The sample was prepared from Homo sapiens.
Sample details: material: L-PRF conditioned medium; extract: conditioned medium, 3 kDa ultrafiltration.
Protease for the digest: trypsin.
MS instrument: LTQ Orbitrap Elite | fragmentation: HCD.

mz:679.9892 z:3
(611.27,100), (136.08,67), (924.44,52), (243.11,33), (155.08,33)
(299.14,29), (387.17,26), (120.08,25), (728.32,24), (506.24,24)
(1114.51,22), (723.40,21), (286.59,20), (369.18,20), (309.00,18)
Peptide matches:
- YYGTKDPVPGYSVPAAEHS (low, 60%)
Peak labels: immonium Y (136.08) | internal-PG (155.08) | y2 (243.11) | a2 (299.14) | y6 (611.27) | b6 (728.32) | b8 (924.44) | y11 (1114.51)